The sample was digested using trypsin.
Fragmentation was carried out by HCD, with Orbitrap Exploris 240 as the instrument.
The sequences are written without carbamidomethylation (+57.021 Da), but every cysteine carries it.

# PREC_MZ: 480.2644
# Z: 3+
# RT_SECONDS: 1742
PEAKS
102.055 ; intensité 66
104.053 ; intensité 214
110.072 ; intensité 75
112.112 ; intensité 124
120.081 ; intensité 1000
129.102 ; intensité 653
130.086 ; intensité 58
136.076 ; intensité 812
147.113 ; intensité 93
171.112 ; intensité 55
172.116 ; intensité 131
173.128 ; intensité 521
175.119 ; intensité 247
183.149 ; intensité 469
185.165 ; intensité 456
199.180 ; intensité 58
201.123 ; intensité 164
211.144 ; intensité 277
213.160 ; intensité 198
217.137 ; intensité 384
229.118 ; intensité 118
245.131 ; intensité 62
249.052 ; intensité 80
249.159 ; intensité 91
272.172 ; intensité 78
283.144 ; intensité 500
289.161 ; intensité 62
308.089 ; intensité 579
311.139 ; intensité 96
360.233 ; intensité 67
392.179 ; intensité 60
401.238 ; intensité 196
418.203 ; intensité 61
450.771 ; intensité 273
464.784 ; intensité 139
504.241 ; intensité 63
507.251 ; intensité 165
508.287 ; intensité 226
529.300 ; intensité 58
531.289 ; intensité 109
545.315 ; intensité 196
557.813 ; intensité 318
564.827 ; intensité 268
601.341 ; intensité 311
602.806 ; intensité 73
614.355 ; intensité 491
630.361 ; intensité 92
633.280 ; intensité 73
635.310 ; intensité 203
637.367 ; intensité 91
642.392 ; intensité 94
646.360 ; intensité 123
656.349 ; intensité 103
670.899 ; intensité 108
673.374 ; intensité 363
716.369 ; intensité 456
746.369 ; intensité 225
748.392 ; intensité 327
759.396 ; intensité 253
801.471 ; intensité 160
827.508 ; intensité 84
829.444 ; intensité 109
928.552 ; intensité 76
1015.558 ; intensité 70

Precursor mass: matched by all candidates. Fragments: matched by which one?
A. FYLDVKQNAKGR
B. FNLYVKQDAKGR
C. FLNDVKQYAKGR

A, that is, FYLDVKQNAKGR.

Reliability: 0.99
Fragment annotation: 175.119: y1 | 360.233: y3 | 545.315: y5 | 673.374: y6 | 801.471: y7 | 401.238: y7++ | 450.771: y8++ | 1015.558: y9 | 508.287: y9++ | 564.827: y10++ | 646.360: y11++ | 311.139: b2 | 656.349: y6-NH3 | 283.144: a2 | 392.179: int(YLD) | 120.081: imm. F | 136.076: imm. Y